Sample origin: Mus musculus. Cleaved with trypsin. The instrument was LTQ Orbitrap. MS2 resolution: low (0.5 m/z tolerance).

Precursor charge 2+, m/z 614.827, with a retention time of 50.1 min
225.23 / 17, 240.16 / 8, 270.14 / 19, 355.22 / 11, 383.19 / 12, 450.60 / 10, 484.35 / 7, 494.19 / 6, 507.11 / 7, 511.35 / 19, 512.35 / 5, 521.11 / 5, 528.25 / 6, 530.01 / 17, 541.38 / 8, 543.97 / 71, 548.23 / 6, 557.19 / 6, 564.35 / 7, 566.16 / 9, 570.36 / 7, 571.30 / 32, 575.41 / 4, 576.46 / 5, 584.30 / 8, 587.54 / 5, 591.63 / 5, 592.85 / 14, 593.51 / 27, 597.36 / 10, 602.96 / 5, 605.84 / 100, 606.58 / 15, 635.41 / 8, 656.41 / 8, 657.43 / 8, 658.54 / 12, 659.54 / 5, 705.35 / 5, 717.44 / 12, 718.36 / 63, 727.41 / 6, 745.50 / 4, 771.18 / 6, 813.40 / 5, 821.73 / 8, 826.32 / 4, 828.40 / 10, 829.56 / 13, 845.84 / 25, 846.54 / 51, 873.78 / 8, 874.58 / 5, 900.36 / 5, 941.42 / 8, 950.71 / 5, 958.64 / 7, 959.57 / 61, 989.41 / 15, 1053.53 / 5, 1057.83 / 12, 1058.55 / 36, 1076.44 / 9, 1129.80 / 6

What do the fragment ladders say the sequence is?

Precursor (2+) at m/z 614.827: neutral mass 1227.639 Da.

y series from the C-terminal end, starting value H2O + H+ (19.018):
y(n) 240.16: +221.14 = residues left unassigned
y(n) 355.22: +115.06 = D
y(n) 484.35: +129.13 = E
y(n) 571.30: +86.95 = S
y(n) 718.36: +147.06 = F
y(n) 846.54: +128.18 = K/Q
y(n) 959.57: +113.03 = L/I
y(n) 1058.55: +98.98 = V
y(n) 1129.80: +71.25 = A
Beyond the last y ion, up to the whole peptide (MH+): 98.85 = V

b series, read from the N-terminus, starting from a proton (1.007):
b(n) 270.14: +269.13 = a gap that may be L/I + R (this step gives no order)
b(n) 383.19: +113.05 = L/I
b(n) 511.35: +128.16 = K/Q
b(n) 658.54: +147.19 = F
b(n) 745.50: +86.96 = S
b(n) 989.41: +243.91 = a gap that may be D + E, or F + P, or L/I + M, or M(+15.99) + P (this step gives no order)
b(n) 1076.44: +87.03 = S
Gap between the last b ion and the whole peptide (MH+, less water): 134.20 = residues left unassigned

Result: VAVL(K/Q)FSEDS<gap 134.20>, incomplete where a mass is shown. I and L are not distinguished.

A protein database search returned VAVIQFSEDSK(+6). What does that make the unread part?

134.20 Da is K(+6), whose residues add up to 134.115.
The peptide's calculated mass is 1227.644 Da.

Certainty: high
Annotation:
- 240.16: y2
- 355.22: y3
- 484.35: y4
- 571.30: y5
- 718.36: y6
- 846.54: y7
- 959.57: y8
- 1058.55: y9
- 530.01: y9++
- 1129.80: y10
- 270.14: b3
- 383.19: b4
- 511.35: b5
- 658.54: b6
- 745.50: b7
- 989.41: b9
- 1076.44: b10
- 828.40: y7-H2O
- 941.42: y8-H2O
- 494.19: b5-NH3
- 727.41: b7-H2O
- 717.44: a7
- 605.84: precursor-H2O++
- 512.35: b5 iso1
- 659.54: b6 iso1